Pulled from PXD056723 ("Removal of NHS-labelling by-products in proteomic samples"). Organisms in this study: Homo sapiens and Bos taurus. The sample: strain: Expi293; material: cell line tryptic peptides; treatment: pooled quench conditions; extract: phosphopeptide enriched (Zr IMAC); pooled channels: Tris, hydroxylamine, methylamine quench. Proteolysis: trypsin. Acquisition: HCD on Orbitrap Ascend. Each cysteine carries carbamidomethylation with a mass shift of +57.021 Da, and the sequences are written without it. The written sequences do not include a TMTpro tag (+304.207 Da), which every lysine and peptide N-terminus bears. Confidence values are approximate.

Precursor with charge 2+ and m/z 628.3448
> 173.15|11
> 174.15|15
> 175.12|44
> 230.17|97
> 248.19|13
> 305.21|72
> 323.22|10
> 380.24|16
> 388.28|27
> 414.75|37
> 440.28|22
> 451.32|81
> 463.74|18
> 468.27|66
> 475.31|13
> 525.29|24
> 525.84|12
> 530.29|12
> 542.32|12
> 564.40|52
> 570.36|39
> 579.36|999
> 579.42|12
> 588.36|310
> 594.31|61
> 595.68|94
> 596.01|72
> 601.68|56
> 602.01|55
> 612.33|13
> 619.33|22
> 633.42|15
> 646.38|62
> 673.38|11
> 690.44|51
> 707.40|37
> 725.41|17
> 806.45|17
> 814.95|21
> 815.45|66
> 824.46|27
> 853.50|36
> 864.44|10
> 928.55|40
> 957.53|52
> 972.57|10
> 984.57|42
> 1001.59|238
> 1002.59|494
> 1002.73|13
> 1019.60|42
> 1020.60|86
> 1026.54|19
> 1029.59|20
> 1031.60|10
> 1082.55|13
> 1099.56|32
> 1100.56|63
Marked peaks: 175.12 (y1+), 468.27 (b1+), 525.29 (b2+), 612.33 (b3+), 725.41 (b4+), 594.31 (b3-H2O+), 707.40 (b4-H2O+), 440.28 (a1+), 619.33 (precursor-H2O++), 305.21 (tag ion)
Candidates, best first:
1) YGSLQDLR - probable
Modifications: only the fixed ones | Elemental formula: C49[13C]7H91N13[15N]2O17 | Calculated monoisotopic mass: 1254.6893 Da | Mass error: -11.3 ppm | Source protein: Isoform 5 of Harmonin (USH1C, Q9Y6N9-5) | Location: 430-437